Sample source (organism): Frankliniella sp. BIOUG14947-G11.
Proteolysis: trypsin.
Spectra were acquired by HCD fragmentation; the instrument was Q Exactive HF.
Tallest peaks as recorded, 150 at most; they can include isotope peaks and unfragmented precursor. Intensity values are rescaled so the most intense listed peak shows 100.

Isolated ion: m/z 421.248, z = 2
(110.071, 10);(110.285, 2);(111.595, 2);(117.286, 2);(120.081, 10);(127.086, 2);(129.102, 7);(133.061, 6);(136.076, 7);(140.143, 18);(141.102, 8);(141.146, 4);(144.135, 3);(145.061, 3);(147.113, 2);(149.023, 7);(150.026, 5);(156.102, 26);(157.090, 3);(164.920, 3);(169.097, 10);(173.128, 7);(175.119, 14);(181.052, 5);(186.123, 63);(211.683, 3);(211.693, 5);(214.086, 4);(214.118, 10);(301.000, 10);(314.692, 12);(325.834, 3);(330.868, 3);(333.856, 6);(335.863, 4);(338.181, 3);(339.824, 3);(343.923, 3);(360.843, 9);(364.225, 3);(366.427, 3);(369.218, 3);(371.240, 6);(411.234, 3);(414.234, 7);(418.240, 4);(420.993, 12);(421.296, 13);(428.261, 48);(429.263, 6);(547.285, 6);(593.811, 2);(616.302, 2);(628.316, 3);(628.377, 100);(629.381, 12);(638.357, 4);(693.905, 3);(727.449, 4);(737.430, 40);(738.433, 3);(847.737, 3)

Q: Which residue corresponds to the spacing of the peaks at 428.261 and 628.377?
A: A difference of 200.116 is observed; it matches lysine (K) with lactylation, residue mass 200.116.

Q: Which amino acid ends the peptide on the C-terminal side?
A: Residue: arginine (R).

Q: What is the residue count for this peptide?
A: Number of residues: 7.

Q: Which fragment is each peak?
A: 175.12 (y1+); 186.12 (a2+); 214.12 (b2+); 314.69 (y5++); 364.23 (y6++); 371.24 (y3+); 411.23 (y4-NH3+); 414.23 (b3+); 428.26 (y4+); 429.26 (y4+ iso1); 628.38 (y5+); 629.38 (y5+ iso1); 727.45 (y6+)

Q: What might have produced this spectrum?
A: NVK(+72.02)GPVR
Confidence: highly likely, 90%

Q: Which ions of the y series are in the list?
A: y1, y3, y4, y5 and y6.

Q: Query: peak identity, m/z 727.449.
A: m/z 727.449, ion y6+, the last 6 residues (VKGPVR), charge 1+.

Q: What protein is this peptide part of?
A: Small ribosomal subunit protein eS28 (LOC113202780, A0A6J1S2B2, Frankliniella occidentalis), residues 41 to 47 (other genes whose proteins hold it: 1).